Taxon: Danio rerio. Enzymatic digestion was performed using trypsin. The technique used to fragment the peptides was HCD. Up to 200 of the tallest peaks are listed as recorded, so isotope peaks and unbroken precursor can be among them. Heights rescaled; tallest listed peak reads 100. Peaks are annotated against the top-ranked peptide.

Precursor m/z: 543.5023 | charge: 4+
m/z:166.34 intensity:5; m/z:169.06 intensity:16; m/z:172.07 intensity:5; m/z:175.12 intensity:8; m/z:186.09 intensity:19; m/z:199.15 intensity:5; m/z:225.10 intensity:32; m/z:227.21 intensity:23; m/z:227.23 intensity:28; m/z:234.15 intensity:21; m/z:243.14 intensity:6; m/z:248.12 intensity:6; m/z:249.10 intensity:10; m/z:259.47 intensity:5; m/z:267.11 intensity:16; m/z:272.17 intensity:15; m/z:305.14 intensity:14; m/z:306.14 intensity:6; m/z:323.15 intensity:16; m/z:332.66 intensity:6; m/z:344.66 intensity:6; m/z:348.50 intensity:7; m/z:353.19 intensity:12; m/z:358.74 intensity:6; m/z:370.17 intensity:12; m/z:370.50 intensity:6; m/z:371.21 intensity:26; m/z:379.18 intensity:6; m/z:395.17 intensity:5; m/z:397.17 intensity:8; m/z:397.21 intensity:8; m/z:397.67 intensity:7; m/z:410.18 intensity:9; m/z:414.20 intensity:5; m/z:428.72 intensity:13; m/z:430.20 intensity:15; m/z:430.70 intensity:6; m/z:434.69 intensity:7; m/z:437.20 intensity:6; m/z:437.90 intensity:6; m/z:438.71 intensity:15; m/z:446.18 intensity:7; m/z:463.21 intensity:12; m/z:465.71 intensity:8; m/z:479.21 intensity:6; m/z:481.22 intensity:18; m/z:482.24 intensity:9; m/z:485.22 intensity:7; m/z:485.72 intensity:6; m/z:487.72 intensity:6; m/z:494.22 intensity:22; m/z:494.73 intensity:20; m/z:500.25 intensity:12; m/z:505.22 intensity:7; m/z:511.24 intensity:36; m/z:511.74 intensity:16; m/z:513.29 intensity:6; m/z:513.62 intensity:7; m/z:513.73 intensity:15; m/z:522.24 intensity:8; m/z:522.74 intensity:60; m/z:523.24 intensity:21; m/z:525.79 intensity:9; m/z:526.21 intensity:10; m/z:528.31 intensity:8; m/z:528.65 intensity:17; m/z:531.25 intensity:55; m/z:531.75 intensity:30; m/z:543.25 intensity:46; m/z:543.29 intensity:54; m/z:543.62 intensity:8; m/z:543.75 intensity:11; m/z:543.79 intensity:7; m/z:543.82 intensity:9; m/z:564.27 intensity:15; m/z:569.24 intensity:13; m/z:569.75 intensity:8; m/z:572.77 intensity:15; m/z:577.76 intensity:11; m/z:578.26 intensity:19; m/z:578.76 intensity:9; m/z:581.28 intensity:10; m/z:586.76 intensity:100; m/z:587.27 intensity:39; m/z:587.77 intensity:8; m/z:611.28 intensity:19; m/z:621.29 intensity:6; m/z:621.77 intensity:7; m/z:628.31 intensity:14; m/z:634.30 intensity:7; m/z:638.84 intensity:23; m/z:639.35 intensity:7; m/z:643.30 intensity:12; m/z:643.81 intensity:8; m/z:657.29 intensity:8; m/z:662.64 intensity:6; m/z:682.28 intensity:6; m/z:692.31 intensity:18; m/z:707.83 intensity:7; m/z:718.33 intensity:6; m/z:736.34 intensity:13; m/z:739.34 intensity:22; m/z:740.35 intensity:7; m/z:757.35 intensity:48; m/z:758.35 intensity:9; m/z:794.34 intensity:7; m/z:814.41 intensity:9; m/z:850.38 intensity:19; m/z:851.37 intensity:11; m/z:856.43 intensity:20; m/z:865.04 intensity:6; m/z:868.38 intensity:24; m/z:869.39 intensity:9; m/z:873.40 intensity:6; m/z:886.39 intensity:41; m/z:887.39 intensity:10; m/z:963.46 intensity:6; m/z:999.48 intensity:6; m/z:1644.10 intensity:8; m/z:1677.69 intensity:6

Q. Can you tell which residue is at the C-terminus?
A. Residue: lysine (K).

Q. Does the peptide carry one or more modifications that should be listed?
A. The answer is no.

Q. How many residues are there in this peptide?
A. Residues: 20.

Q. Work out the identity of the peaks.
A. 169.06 = b2-NH3+, 172.07 = int(GN), 186.09 = b2+, 225.10 = int(HS), 234.15 = y2+, 243.14 = int(LE), 249.10 = int(EH-H2O), 267.11 = int(EH), 305.14 = b3-H2O+, 323.15 = b3+, 353.19 = y3-H2O+, 370.17 = y6-H2O++, 371.21 = y3+, 379.18 = y6++, 395.17 = int(QEH), 410.18 = b4+, 434.69 = y7-H2O++, 437.20 = b9++, 463.21 = b5-H2O+, 465.71 = b10++, 481.22 = b5+, 482.24 = y4-H2O+, 500.25 = y4+, 513.73 = b11-H2O++, 522.74 = b11++, 523.24 = b11++ 13C, 564.27 = y9++, 577.76 = b12-H2O++, 578.26 = b12-NH3++, 578.76 = b12-NH3++ 13C, 586.76 = b12++, 587.27 = b12++ 13C, 587.77 = b12++ 13C2, 611.28 = y5-NH3+, 621.29 = y10++, 628.31 = y5+, 634.30 = b13-H2O++, 643.30 = b13++, 643.81 = b13++ 13C, 662.64 = y18+++, 707.83 = b14++, 718.33 = y12++, 736.34 = b8+, 739.34 = y6-H2O+, 740.35 = y6-H2O+ 13C, 757.35 = y6+, 758.35 = y6+ 13C, 868.38 = y7-H2O+, 873.40 = b9+, 886.39 = y7+, 887.39 = y7+ 13C, 999.48 = y8+

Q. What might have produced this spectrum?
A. GQHSAPTGHGNQLEEQEHSK
Assignment confidence: 99%
Alternatives: n/a